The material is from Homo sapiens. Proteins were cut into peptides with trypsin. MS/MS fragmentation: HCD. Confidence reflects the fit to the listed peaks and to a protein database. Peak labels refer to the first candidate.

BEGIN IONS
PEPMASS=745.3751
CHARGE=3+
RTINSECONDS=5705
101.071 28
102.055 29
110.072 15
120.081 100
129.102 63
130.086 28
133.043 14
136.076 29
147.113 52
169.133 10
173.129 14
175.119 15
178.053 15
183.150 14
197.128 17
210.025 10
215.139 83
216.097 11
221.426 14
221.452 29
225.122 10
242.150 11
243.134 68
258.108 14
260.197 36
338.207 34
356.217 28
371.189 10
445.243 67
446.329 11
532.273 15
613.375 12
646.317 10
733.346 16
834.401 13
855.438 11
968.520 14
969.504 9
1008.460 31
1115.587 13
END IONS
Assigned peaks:
- y_1 +K, 147.113
- y_4 +PSN, 445.243
- y_5 +S, 532.273
- y_6 +N, 646.317
- y_7 +S, 733.346
- y_8 +T, 834.401
- y_10 +SS, 1008.460
- b_2 +EL, 243.134
- b_3 +L, 356.217
- y_1-H2O, 129.102
- y_1-NH3, 130.086
- b_2-H2O, 225.122
- b_3-H2O, 338.207
- a_1, 102.055
- a_2, 215.139
Putative peptide: ELLVSALQ(+0.98)ELESSTSNSPSNK
Certainty: 60%
Also possible: ELLVSALQELESSTSNSPSNK at M+1 [30%]
The extra dalton could be deamidation or an isotope peak.